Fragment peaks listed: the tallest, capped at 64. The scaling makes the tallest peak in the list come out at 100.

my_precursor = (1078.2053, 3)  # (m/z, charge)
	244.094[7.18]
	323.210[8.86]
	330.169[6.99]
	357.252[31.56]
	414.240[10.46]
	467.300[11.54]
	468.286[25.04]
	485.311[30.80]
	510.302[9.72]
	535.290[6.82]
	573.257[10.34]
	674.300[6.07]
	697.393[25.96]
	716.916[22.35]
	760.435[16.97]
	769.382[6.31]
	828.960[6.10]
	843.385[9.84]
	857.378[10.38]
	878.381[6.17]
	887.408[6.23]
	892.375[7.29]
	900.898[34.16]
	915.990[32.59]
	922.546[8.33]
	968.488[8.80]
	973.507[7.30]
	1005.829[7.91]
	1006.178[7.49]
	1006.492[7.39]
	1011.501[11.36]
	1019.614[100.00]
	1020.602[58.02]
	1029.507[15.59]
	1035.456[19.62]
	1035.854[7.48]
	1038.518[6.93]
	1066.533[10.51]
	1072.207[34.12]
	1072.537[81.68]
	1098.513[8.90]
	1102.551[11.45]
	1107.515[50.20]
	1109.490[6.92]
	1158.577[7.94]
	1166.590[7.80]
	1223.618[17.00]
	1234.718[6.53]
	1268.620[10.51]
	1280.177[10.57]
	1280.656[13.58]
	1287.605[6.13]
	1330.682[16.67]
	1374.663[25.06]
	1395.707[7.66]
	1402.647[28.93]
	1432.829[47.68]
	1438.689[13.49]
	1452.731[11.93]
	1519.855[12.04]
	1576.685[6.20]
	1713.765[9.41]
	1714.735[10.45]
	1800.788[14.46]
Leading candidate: SLENETLNKEEDC[+71.0371]HSPTSKPPKPDQPLK
Confidence: highly likely, 90%
Monoisotopic mass: 3231.5718 Da | Precursor mass error: +6.9 ppm | Intensity explained: 82% | Cleavages seen: 19 of 27 | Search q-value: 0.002 | Species: Homo sapiens | Observed mass: 3231.594 Da | Stretches of unproven order: S1-L2, N4-E5, P16-T17, S18-K19, P21-K22, P23-D24, P26-K28
Peak annotations: 1019.614 -> y9; 1072.537 -> p-NH3 3+; 1107.515 -> b19 2+; 1432.829 -> y13; 900.898 -> b15 2+; 1072.207 -> p-H2O 3+; 915.990 -> y16 2+; 357.252 -> y3; 485.311 -> y4; 1402.647 -> b12; 697.393 -> y6; 1374.663 -> b24 2+; 468.286 -> y4-NH3; 716.916 -> y13 2+; 1223.618 -> y21 2+; 760.435 -> y14 2+; 1330.682 -> y23 2+; 1029.507 -> y18-NH3 2+; 1800.788 -> b15; 1438.689 -> b25 2+; 1519.855 -> y14; 467.300 -> y4-H2O; 1102.551 -> y19 2+; 1011.501 -> y26 3+; 1280.177 -> y22 2+; 1268.620 -> b22 2+; 414.240 -> internal PTSK; 857.378 -> b14 2+; 573.257 -> b5; 510.302 -> y9 2+; 1713.765 -> b14; 1098.513 -> b19-H2O 2+; 323.210 -> internal KPP; 968.488 -> y25 3+; 922.546 -> y8; 1158.577 -> b10; 1166.590 -> y20 2+; 973.507 -> y17 2+; 892.375 -> b15-NH3 2+; 244.094 -> internal EN; 330.169 -> b3; 535.290 -> internal PPKPD; 1234.718 -> y11; 769.382 -> b7-H2O; 1576.685 -> b13; 1287.605 -> b11; 828.960 -> y15 2+; 674.300 -> b6

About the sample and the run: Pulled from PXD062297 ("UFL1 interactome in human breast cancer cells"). In terms of species, the sample is from Homo sapiens. Sample details: strain: MDA-MB-231; material: cells; genotype: stable expression of Flag-UFL1; treatment: MG132; anti-Flag pull-down of Flag-UFL1; time: 6 h MG132; extract: anti-Flag immunoprecipitate, in-gel tryptic digest. Digestion protease: trypsin. The measurements used Q Exactive as the mass spectrometer and HCD for fragmentation.